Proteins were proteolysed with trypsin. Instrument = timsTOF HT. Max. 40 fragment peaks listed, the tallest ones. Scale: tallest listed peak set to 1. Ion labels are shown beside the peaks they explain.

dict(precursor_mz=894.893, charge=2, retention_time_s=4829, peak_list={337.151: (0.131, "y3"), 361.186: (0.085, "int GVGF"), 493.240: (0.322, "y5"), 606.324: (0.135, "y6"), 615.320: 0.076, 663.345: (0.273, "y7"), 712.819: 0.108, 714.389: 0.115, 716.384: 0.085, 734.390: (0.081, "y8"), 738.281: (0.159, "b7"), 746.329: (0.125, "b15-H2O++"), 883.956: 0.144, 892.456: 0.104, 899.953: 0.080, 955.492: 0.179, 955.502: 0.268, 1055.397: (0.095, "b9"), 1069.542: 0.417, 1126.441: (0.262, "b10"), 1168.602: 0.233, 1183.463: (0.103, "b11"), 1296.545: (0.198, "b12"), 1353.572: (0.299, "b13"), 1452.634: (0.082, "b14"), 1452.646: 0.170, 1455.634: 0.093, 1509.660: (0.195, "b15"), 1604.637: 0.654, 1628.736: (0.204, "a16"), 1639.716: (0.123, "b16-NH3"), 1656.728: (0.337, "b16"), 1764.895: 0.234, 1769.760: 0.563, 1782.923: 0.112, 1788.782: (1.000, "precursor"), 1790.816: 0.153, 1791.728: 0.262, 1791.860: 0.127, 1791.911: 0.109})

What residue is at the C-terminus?
Residue: asparagine (N).

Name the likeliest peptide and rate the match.
DNGHQGEWMAGLGVGFN - almost certain, 99%

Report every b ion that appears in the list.
b7, b9, b10, b11, b12, b13, b14, b15 and b16.

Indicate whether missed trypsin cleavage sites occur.
No site was missed.

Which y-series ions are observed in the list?
y3, y5, y6, y7 and y8.

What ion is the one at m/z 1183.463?
m/z 1183.463, ion b11, the first 11 residues (DNGHQGEWMAG), charge 1+.